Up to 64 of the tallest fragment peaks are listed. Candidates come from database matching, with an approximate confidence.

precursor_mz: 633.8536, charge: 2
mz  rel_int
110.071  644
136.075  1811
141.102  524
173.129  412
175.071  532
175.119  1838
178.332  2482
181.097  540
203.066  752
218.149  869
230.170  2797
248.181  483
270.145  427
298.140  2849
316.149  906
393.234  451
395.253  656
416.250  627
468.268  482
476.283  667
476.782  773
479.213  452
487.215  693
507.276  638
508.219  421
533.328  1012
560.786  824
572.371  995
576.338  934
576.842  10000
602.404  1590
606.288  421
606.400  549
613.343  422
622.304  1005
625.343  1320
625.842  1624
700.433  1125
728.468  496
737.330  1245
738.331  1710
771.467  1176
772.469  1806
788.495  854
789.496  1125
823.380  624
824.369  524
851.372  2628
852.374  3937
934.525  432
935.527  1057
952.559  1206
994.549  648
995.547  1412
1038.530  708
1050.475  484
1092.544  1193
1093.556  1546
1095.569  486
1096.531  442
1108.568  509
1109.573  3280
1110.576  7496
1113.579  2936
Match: DSLYAQGK(+229.16)R 99%
Formula: C52[13C]4H92N15[15N]O17; Calculated mass: 1265.6931 Da; Error: -0.3 ppm; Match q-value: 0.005; Protein match: Large ribosomal subunit protein eL42 (RPL36A, P83881); Residues: 31-39; Precursor neutral mass: 1265.693 Da; Residues the ladder does not order: A5-K8
Peaks accounted for:
m/z 136.075: imm. Y
m/z 175.071: a2
m/z 175.119: y1
m/z 203.066: b2
m/z 230.170: cleaved tag
m/z 298.140: b3-H2O
m/z 316.149: b3
m/z 476.283: y6²⁺
m/z 476.782: y6²⁺ iso1
m/z 479.213: b4
m/z 572.371: y3-NH3
m/z 576.338: y8²⁺
m/z 625.343: p-NH3²⁺
m/z 625.842: p-NH3²⁺ iso1
m/z 700.433: y4-NH3
m/z 771.467: y5-NH3
m/z 788.495: y5
m/z 934.525: y6-NH3

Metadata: Sample species: Homo sapiens. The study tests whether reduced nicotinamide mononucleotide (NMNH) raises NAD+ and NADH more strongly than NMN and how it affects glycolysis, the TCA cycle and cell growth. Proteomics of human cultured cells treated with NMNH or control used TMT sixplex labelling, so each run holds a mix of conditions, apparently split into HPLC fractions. The protease used was trypsin. Fragmentation by HCD; spectra measured on Orbitrap Fusion Lumos.